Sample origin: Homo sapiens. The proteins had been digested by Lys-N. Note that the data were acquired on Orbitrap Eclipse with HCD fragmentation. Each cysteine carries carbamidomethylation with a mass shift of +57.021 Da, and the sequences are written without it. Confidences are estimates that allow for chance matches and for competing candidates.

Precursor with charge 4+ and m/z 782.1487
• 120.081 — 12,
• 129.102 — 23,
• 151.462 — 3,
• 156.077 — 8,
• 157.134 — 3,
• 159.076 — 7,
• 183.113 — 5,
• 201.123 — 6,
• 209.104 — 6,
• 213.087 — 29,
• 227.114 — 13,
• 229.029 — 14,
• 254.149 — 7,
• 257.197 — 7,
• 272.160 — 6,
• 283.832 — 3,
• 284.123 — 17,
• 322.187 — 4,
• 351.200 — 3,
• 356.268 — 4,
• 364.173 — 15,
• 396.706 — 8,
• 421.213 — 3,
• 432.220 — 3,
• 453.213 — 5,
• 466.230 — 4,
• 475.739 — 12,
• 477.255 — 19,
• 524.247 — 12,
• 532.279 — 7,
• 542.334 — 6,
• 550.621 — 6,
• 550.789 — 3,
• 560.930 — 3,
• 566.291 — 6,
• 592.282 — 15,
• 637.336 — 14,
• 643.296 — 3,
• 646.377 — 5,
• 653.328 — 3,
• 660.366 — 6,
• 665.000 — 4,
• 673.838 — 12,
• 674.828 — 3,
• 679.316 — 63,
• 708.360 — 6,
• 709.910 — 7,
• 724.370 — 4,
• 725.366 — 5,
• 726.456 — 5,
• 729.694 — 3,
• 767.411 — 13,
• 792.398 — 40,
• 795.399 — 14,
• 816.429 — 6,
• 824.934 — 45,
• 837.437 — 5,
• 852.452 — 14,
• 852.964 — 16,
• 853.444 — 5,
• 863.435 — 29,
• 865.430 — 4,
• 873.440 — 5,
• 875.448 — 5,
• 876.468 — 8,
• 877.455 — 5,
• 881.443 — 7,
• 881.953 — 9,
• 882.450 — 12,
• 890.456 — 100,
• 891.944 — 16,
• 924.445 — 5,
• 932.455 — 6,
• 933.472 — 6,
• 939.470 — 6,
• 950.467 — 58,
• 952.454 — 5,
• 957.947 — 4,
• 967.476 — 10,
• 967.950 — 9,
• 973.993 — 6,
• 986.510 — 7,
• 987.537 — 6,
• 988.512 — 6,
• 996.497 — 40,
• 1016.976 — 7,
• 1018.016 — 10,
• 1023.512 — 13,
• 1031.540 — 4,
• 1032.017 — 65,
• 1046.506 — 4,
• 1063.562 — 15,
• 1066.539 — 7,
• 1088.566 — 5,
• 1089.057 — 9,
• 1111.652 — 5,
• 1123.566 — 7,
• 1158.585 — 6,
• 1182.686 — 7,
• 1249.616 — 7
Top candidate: KKVADALTNAVAHVDDMPN[Deamidated]ALSALSDLHAH (confidence 0.98)
Modified residues: deamidation on N19
Elemental formula: C134H217N39O45S
Monoisotopic mass: 3124.5611 Da
Precursor mass error: +1.5 ppm
Cleavages seen: 23 of 29
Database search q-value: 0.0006
From protein: Hemoglobin subunit alpha (HBA1, P69905)
Protein's organism: Homo sapiens
Neutral mass: 3124.566 Da
Assigned peaks: 129.10 [b2^2], 156.08 [y1], 159.08 [internal SA], 183.11 [internal LS-18], 201.12 [internal LS], 209.10 [y2-18], 213.09 [internal PN[Deamidated]], 227.11 [y2], 254.15 [internal ALS-18], 257.20 [b2], 272.16 [internal ALS], 284.12 [internal PN[Deamidated]A], 322.19 [internal LHA], 356.27 [b3], 364.17 [y3], 396.71 [y7^2], 432.22 [y8^2], 453.21 [internal SDLH], 475.74 [y9^2], 477.26 [y4], 532.28 [y10^2], 542.33 [b5], 592.28 [y5], 660.37 [b13^2], 673.84 [y13^2], 679.32 [y6], 709.91 [b14^2], 726.46 [b7], 767.41 [b15^2], 792.40 [y7], 816.43 [b24^3], 824.93 [b16^2], 863.44 [y8], 881.44 [b17-18^2], 881.95 [b17-17^2], 882.45 [b17-17^2 iso1], 890.46 [b17^2], 932.46 [y9-18], 950.47 [y9], 996.50 [b19^2], 1023.51 [b20-17^2], 1032.02 [b20^2], 1063.56 [y10], 1088.57 [b21^2], 1111.65 [b11], 1123.57 [b22-17^2], 1158.59 [b23-18^2], 1182.69 [b12], 1249.62 [y12]